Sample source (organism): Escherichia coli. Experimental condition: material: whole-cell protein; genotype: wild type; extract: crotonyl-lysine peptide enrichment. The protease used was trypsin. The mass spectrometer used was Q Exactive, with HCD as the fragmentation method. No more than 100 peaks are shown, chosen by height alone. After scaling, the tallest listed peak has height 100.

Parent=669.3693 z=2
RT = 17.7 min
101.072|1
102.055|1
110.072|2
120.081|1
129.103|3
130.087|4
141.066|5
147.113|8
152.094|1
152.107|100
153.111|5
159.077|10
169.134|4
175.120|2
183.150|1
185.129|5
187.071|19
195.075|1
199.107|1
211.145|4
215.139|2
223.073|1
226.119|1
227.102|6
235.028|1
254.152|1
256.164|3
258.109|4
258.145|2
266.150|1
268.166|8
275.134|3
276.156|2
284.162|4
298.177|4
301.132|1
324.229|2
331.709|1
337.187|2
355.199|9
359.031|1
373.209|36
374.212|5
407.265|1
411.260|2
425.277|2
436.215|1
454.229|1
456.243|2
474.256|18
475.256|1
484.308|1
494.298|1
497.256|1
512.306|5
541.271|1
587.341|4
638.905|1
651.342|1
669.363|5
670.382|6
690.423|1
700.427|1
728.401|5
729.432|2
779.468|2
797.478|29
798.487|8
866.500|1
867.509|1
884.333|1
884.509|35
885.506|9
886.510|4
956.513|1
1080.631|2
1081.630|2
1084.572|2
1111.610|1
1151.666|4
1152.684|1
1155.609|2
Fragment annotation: y1 +K (147.113), y2 +E (276.156), y3 +P (373.209), y4 +T (474.256), y5 +L (587.341), y6 +L (700.427), y7 +P (797.478), y8 +S (884.509), y9 +K[Crotonyl] (1080.631), y10 +A (1151.666), b2 +GE (187.071), b3 +A (258.109), b4 +K[Crotonyl] (454.229), y1-H2O (129.103), y1-NH3 (130.087), y2-H2O (258.145), y3-H2O (355.199), y4-H2O (456.243), y7-H2O (779.468), y8-H2O (866.500), a2 (159.077), int(PL-CO) (183.150), int(TP) (199.107), int(PL) (211.145), int(LT) (215.139), int(PE) (227.102), int(K[Crotonyl]S-CO) (256.164), int(K[Crotonyl]S-H2O) (266.150), int(AK[Crotonyl]) (268.166), int(K[Crotonyl]S) (284.162), int(SPL) (298.177), int(PLL) (324.229), int(SPLL) (411.260), int(PLLT) (425.277), int(K[Crotonyl]SPL) (494.298), Imm-E (102.055), y3 isotope (374.212), y4 isotope (475.256), y7 isotope (798.487), y8-H2O isotope (867.509), y8 isotope (885.506), y8 2nd isotope (886.510), y9 isotope (1081.630)
Interpretation: GEAK[Crotonyl]SPLLTPEK, probability 99%
Error: +0.2 ppm
Bond coverage: 10 of 11
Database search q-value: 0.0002
Source protein: Aconitate hydratase B (acnB, P36683)
Position in protein: 74-85
Neutral mass: 1336.724 Da
Order not fixed by the main ion series: G1-E2